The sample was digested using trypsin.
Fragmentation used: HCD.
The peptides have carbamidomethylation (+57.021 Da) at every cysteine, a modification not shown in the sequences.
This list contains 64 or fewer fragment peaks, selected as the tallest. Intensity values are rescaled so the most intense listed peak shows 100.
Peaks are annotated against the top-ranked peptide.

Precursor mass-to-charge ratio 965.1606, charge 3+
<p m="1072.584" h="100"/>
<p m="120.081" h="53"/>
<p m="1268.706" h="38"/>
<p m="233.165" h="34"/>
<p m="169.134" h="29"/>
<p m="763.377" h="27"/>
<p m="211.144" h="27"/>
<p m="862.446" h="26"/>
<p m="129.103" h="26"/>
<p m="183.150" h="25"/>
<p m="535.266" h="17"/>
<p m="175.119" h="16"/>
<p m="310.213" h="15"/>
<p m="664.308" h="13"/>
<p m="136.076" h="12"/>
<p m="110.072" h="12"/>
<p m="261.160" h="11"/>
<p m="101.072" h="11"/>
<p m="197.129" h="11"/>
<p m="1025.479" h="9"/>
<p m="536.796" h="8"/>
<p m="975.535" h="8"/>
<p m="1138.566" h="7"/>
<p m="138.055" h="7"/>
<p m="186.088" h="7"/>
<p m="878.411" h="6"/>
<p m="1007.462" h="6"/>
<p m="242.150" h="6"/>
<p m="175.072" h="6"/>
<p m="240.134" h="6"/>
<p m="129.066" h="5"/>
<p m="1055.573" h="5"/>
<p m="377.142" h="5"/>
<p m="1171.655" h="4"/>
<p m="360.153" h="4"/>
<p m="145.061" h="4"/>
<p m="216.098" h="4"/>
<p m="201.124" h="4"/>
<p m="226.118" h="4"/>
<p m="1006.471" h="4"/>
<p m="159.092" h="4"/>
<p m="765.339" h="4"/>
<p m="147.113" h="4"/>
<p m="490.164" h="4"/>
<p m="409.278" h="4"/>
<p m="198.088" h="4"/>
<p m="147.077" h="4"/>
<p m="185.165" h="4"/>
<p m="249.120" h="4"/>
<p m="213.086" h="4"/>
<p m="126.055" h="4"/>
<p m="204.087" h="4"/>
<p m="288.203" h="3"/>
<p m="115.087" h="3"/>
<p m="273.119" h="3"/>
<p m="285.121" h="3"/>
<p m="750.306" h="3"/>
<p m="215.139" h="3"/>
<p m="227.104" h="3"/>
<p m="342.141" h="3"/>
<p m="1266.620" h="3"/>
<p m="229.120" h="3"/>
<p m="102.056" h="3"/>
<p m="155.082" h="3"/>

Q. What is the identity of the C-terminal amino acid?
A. Arginine [R].

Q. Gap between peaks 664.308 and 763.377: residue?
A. A residue mass of 99.068, that of valine (V), matches the observed gap of 99.069.

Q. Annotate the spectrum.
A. 101.072 immonium Q, 102.056 immonium E, 120.081 immonium F, 145.061 internal SG, 147.077 internal SS-CO, 169.134 internal PV-CO, 175.072 internal SS, 175.119 y1, 183.150 internal PL-CO, 186.088 internal GQ, 197.129 internal PV, 198.088 internal QS-H2O, 201.124 internal VE-CO, 211.144 internal PL, 216.098 internal QS, 226.118 internal QP, 229.120 internal VE, 233.165 a2, 242.150 internal IQ, 261.160 b2, 273.119 internal SGQ, 288.203 y2, 310.213 internal VPL, 360.153 internal QSSG, 535.266 y4, 536.796 y9++, 664.308 y5, 763.377 y6, 862.446 y7, 878.411 b8, 975.535 y8, 1007.462 b9-H2O, 1025.479 b9, 1072.584 y9, 1138.566 b10, 1171.655 y10, 1266.620 b11, 1268.706 y11

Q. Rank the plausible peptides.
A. LFGGDMEKFIQSSGQPVPLVVESCIR
Probability correct: 99%
Competing matches: none in contention

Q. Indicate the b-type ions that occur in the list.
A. b2, b8, b9, b10 and b11.

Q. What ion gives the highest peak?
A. The identity of the m/z 1072.584 peak is y9: the last 9 residues (PLVVESCIR), charge 1+.

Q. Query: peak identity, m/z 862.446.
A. What appears at m/z 862.446 is y7, namely the last 7 residues (VVESCIR), charge 1+.